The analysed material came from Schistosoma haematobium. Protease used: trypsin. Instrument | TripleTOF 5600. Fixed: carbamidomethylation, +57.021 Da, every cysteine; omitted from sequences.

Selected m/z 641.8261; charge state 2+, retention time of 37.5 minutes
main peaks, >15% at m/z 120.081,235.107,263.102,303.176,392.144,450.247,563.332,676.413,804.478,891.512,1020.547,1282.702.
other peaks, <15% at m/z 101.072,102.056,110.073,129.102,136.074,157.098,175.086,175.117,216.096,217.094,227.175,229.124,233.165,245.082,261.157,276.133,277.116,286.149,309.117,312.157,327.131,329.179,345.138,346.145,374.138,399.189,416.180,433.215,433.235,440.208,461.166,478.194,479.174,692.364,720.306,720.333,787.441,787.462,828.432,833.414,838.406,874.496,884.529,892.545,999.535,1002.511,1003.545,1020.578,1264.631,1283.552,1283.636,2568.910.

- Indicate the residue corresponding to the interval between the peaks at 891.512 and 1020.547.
  Taking the difference yields 129.035, in agreement with glutamate (E), residue mass 129.043.

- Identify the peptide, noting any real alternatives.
  #1 DFESQLLFQR: 99%

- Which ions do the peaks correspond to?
  - 101.072: immonium Q
- 102.056: immonium E
- 120.081: immonium F
- 175.117: y1
- 216.096: int. SQ
- 227.175: int. LL
- 235.107: a2
- 263.102: b2
- 276.133: int. FQ
- 277.116: int. FE
- 286.149: y2-NH3
- 303.176: y2
- 327.131: int. ESQ-H2O
- 345.138: int. ESQ
- 374.138: b3-H2O
- 392.144: b3
- 433.215: y3-NH3
- 450.247: y3
- 461.166: b4-H2O
- 479.174: b4
- 563.332: y4
- 676.413: y5
- 720.333: b6
- 787.441: y6-NH3
- 804.478: y6
- 833.414: b7
- 891.512: y7
- 1020.547: y8

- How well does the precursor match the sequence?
  The expected m/z is 641.8250, making the error +1.8 ppm.

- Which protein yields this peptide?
  Lamin Dm0 (MS3_02267, A0A094ZM56), residues 221 to 230; it is shared, with other genes numbering 1.

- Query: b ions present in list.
  b2, b3, b4, b6 and b7.